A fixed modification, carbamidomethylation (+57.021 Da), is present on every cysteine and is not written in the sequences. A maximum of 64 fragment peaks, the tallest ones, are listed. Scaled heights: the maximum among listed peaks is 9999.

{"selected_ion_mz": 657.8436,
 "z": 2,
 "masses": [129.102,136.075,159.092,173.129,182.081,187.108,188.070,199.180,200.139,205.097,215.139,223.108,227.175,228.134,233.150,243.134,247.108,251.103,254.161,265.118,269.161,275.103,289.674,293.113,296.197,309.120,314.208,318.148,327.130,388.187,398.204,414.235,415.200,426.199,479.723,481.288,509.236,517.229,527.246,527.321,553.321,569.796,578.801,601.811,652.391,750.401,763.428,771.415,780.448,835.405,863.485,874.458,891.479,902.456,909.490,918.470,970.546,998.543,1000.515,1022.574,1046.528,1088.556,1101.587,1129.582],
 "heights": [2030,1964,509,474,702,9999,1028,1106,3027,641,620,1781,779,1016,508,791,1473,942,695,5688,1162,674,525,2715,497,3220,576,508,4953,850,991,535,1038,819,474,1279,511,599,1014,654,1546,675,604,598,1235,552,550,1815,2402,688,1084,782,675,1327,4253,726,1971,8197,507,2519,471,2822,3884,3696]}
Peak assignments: y2 +HL 269.16, y4 +RQ 553.32, y5 +V 652.39, y6 +Q 780.45, y7 +E 909.49, y8 +L 1022.57, b2 +EY 293.11, b7 918.47, b8 +Q 1046.53, y6-NH3 763.43, y7-H2O 891.48, b2-H2O 275.10, b3-H2O 388.19, b4-H2O 517.23, a2 265.12, imm. Y 136.08
Peptide: EYLEQVRQHL
ID confidence: 99%
Monoisotopic mass: 1313.6728 Da
Error: -0.1 ppm
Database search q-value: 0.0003
From protein: Nucleolar GTP-binding protein 1 (nog-1, O44411)
Protein's organism: Caenorhabditis elegans
Observed mass: 1313.673 Da
Residues whose order the peaks leave open: E1-Y2, H9-L10

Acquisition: Species: Caenorhabditis elegans. Sample details: strain: syp-4::ha(ie29); gfp::cosa-1(meIs8); genotype: HA-tagged SYP-4, GFP-tagged COSA-1; material: meiotic nuclei from germline; time: young adult (48 hours after L1); medium: peptone-enriched nematode growth medium with E. coli OP50; treatment: bait: anti-HA antibody (SYP-4::HA); extract: anti-HA immunoprecipitation, in-gel digestion. Digestion of the proteins employed chymotrypsin.